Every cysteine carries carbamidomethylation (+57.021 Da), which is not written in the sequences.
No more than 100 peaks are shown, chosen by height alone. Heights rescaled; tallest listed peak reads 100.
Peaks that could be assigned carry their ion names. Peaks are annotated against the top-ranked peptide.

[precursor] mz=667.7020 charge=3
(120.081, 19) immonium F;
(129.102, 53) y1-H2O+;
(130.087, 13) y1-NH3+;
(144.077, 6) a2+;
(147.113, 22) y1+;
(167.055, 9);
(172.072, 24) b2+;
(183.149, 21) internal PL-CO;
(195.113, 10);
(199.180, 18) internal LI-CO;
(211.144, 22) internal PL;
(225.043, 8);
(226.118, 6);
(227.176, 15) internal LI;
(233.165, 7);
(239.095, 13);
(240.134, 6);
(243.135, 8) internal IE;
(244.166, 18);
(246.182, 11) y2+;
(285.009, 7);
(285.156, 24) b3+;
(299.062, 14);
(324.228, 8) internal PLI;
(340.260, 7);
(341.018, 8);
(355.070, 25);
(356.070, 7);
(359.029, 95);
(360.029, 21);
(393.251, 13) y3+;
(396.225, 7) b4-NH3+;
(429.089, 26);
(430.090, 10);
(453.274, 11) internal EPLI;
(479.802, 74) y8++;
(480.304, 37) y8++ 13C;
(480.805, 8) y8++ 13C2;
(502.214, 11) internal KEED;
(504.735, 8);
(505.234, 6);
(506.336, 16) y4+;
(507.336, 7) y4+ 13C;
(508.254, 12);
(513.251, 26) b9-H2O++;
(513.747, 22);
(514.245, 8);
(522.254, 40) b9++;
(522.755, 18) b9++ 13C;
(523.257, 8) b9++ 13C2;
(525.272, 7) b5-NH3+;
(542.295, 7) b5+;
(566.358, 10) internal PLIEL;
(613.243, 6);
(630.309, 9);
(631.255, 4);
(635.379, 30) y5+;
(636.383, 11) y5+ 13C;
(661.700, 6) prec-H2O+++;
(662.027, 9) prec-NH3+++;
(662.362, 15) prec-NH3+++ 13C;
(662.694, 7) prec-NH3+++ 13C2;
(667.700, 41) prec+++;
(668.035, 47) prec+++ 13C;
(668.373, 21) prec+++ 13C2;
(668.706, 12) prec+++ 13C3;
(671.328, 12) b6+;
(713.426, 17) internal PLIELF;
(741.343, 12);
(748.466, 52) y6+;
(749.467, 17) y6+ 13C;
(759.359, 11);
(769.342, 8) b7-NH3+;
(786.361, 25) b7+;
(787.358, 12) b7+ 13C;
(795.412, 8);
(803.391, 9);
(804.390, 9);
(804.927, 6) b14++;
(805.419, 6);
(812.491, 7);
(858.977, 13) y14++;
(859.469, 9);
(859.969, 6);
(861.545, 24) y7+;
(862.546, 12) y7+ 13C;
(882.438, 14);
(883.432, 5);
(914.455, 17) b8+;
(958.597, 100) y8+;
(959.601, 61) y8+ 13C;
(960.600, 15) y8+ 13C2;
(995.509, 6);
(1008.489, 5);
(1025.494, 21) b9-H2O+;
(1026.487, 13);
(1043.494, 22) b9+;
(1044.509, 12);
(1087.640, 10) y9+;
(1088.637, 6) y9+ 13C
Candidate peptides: {"NGLKEEDKEPLIELFVK": "very strong"}
Molecular formula: C91H149N21O29
Mass error: +0.6 ppm
Share of listed intensity explained: 71%
Species: Homo sapiens
Stretches of unproven order: N1-G2, K4-E5

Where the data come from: Organism of origin: Homo sapiens. Tandem mass spectra were obtained by HCD.